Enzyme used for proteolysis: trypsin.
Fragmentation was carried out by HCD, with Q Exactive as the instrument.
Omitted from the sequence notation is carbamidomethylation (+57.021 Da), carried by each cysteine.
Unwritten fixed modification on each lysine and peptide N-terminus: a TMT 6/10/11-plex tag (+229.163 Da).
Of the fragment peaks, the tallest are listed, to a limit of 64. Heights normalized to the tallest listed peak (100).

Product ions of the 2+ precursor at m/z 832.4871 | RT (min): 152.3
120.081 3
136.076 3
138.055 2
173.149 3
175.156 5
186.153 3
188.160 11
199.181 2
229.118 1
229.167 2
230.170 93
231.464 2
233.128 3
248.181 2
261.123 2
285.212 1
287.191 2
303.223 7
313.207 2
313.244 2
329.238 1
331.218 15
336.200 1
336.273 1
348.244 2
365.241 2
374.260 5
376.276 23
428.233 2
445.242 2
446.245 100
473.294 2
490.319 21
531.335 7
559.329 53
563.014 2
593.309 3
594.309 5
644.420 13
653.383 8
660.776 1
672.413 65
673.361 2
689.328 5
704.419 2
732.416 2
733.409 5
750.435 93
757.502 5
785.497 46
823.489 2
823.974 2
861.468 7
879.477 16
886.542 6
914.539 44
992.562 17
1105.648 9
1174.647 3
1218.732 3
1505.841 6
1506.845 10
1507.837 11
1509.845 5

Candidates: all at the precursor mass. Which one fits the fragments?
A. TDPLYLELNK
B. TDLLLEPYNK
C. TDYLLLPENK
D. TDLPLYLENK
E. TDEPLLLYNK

The answer is B.

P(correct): 99%
Annotation: 376.276 (y1), 490.319 (y2), 653.383 (y3), 750.435 (y4), 879.477 (y5), 992.562 (y6), 1105.648 (y7), 1218.732 (y8), 331.218 (b1), 446.245 (b2), 559.329 (b3), 672.413 (b4), 785.497 (b5), 914.539 (b6), 1174.647 (b8), 473.294 (y2-NH3), 733.409 (y4-NH3), 861.468 (y5-H2O), 428.233 (b2-H2O), 303.223 (a1), 531.335 (a3), 644.420 (a4), 757.502 (a5), 886.542 (a6), 823.489 (precursor-H2O²⁺), 823.974 (precursor-NH3²⁺), 229.118 (int DL), 233.128 (int PY-CO), 261.123 (int PY), 136.076 (imm Y), 230.170 (whole tag)